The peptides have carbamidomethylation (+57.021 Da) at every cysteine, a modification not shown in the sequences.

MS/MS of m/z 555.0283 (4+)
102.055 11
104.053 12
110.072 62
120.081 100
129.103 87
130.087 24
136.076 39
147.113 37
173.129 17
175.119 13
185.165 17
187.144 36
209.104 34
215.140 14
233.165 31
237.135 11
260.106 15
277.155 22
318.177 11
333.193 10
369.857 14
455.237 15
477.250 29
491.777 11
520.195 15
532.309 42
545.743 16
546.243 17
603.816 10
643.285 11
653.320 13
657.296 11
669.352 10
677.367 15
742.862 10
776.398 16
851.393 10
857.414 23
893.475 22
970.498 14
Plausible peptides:
1. FLKQDTYDVHLSLSDHGNK	very strong
Mods: none
Elemental formula: C98H149N27O32
Intensity explained: 54%
Bond coverage: 9 of 18
Fragment assignments: 147.113: y1; 318.177: y3; 455.237: y4; 657.296: y6; 857.414: y8; 970.498: y9; 369.857: y10+++; 603.816: y11++; 742.862: y13++; 129.103: y1-H2O; 130.087: y1-NH3; 233.165: a2; 237.135: int VH; 110.072: imm(H); 120.081: imm(F); 136.076: imm(Y)

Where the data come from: The sample analysed here came from Homo sapiens. Sample conditions: material: bladder tissue; method: LC-MS/MS, Q Exactive HF. Peptides were produced with trypsin as the protease. Tandem mass spectra were obtained by HCD.